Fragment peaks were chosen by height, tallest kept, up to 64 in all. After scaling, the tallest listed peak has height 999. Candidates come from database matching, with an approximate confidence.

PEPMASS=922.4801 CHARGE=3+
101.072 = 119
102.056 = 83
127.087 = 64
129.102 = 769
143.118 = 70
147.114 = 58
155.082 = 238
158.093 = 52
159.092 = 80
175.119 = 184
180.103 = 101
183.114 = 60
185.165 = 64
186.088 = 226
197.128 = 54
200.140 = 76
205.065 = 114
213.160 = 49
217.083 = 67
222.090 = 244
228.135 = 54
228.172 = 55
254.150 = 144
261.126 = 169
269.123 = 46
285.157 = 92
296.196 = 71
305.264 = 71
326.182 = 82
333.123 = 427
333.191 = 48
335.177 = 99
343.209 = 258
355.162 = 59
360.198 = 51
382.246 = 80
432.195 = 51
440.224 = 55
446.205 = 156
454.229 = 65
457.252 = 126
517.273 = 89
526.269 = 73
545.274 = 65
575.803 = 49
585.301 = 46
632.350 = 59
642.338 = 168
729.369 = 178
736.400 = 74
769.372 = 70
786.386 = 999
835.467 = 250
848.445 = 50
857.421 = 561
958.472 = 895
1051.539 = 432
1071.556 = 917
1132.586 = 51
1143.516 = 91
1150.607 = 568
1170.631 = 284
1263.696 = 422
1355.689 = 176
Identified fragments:
y1 175.119
y3 343.209
y4 457.252
y6 642.338
y7 729.369
y8 786.386
y9 857.421
y10 958.472
y11 1071.556
y12 1170.631
y14 1355.689
b2 155.082
b3 254.150
b4 382.246
b7 736.400
b8 835.467
b10 1051.539
b10++ 526.269
b11 1150.607
b11++ 575.803
b12 1263.696
b12++ 632.350
y1-NH3 158.093
y3-NH3 326.182
y4-NH3 440.224
b4-NH3++ 183.114
b10-H2O++ 517.273
a2 127.087
int(VI-CO) 185.165
int(GQ) 186.088
int(QV-CO) 200.140
int(M[Oxidation]G) 205.065
int(VI) 213.160
int(SE) 217.083
int(QV) 228.135
int(VK) 228.172
int(IM[Oxidation]) 261.126
int(GQV) 285.157
int(M[Oxidation]GQ) 333.123
int(PEQ) 355.162
int(VIM[Oxidation]) 360.198
int(M[Oxidation]GQV) 432.195
int(IM[Oxidation]GQ) 446.205
int(PEQV) 454.229
immonium Q 101.072
immonium E 102.056
Likeliest peptide: [Delta:H(2)C(2)]-AGVKPEQVSEVIM[Oxidation]GQVLTAGSGQNPAR
Confidence: fairly high, 85%
Also possible: anything else - very low, 15%
Modified residues: an acetaldehyde adduct on the N-terminus and oxidation on M13
Share of listed intensity explained: 82%
Bond coverage: 19 of 26
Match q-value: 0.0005
Organism: Cupriavidus necator

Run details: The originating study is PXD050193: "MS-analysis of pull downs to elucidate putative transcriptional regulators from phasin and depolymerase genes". Sample organism: Cupriavidus necator H16. The sample: strain: Re2058/pCB113 (derived from H16); material: promoter pull-down eluate from crude protein extract; medium: mineral salts medium with canola oil and urea; treatment: promoter DNA pull-down. Proteins were digested with trypsin. Analysis was carried out on Q Exactive HF. Fragment m/z values are singly charged equivalents where a charge could be assigned, and as recorded otherwise.